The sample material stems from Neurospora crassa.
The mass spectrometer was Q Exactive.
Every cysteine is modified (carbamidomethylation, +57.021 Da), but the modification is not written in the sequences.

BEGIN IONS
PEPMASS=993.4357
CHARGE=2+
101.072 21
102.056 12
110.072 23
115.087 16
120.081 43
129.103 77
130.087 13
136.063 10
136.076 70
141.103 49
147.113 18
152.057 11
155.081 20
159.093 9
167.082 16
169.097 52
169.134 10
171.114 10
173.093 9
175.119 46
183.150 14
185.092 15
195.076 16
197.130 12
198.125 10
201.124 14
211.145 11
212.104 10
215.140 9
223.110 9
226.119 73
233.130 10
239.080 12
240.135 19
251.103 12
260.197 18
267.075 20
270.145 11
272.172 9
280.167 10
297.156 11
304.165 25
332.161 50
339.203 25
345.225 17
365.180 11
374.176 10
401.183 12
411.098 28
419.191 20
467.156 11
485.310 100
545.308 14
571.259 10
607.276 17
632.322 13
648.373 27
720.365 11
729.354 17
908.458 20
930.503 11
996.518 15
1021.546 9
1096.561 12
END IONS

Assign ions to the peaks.
485.310	y4
129.103	y1-H2O
136.076	Y immonium
169.097	b2-H3PO4
332.161	b3-H3PO4
648.373	y5
339.203	internal PQI
101.072	Q immonium
908.458	y7
419.191	b4-H3PO4
267.075	b2
260.197	y2
147.113	y1
607.276	b6-H3PO4
130.087	y1-NH3
102.056	E immonium
239.080	a2
374.176	internal MEL
1021.546	y8

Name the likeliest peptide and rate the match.
S[Phospho]VYSSTMELMEYPQIK
Est. probability: 0.95
Runners-up: nothing close